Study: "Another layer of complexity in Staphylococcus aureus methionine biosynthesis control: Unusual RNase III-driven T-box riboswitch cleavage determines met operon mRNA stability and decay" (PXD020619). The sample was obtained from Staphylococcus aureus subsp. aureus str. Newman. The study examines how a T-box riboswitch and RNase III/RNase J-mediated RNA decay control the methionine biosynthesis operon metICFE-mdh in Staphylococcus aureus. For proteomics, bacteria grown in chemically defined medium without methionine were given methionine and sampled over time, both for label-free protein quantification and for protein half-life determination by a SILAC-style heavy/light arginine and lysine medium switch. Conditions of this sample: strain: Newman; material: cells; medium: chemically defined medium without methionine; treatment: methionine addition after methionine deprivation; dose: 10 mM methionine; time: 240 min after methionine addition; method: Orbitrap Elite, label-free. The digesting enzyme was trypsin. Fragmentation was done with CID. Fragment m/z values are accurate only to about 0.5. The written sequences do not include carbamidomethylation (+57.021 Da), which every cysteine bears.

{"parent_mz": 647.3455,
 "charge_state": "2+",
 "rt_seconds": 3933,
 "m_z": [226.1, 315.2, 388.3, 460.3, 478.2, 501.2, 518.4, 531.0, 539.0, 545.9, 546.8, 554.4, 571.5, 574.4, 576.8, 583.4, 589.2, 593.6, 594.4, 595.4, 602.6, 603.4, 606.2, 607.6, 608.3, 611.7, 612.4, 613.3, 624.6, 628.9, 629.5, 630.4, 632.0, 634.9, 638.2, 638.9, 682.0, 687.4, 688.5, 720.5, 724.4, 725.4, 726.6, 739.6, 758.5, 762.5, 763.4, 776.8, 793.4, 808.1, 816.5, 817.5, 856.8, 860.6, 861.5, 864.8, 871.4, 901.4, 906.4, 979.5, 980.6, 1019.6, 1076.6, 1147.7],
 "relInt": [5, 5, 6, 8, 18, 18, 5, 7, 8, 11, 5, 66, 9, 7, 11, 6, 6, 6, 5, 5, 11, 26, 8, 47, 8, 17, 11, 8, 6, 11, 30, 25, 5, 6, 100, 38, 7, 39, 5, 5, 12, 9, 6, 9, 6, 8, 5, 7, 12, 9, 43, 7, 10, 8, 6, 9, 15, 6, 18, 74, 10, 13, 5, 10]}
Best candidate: ADKYEWLLQK (very strong)
Monoisotopic mass: 1292.6765 Da
Error: -0.0 ppm
Backbone bonds with an ion: 8 of 9
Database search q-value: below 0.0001
Protein: Ribosomal RNA small subunit methyltransferase E (NWMN_1480, A0A0H3K8T5)
Taxon: Staphylococcus aureus
Observed mass: 1292.676 Da
Order not shown by the fragments: A1-D2
Ion assignments:
| m/z | ion |
|---|---|
| 315.2 | b_3 |
| 388.3 | y_3 |
| 460.3 | b_4-H2O |
| 478.2 | b_4 |
| 501.2 | y_4 |
| 554.4 | y_8++ |
| 589.2 | b_5-H2O |
| 638.2 | precursor-H2O++ |
| 687.4 | y_5 |
| 688.5 | y_5 isotope |
| 793.4 | b_6 |
| 816.5 | y_6 |
| 817.5 | y_6 isotope |
| 906.4 | b_7 |
| 979.5 | y_7 |
| 980.6 | y_7 isotope |
| 1019.6 | b_8 |
| 1147.7 | b_9 |